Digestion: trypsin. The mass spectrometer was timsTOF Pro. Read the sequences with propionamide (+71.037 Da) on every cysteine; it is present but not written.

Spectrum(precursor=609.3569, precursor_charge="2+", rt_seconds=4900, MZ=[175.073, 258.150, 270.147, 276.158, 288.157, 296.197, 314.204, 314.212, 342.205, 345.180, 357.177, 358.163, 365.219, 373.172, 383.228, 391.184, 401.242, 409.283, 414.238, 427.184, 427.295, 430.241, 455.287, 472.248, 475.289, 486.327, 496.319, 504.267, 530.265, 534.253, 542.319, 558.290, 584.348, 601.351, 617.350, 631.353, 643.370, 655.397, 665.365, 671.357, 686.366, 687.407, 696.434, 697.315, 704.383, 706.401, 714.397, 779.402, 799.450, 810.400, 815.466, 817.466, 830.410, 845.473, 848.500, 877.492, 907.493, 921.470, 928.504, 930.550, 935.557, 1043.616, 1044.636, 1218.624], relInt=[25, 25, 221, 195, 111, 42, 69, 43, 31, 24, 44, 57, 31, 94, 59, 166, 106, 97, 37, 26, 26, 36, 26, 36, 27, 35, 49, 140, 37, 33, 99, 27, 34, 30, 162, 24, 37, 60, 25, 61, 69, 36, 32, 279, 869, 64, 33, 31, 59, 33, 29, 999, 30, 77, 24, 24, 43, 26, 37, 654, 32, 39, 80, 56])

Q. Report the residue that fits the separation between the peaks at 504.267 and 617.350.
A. The gap amounts to 113.083; the matching residue is leucine or isoleucine (L/I) at residue mass 113.084.

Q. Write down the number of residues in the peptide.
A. A total of 11 residues.

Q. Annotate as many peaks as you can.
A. {"276.158": "y2", "391.184": "y3", "504.267": "y4", "617.350": "y5", "704.383": "y6", "817.466": "y7", "930.550": "y8", "1043.616": "y9", "175.073": "b2", "288.157": "b3", "401.242": "b4", "601.351": "b6", "258.150": "y2-18", "373.172": "y3-18", "686.366": "y6-18", "799.450": "y7-18", "270.147": "b3-18", "383.228": "b4-18", "496.319": "b5-18", "696.434": "b7-18", "342.205": "internal-LID", "358.163": "internal-IDE"}

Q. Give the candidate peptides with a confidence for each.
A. SSILLSLIDEK
Probability correct: 0.99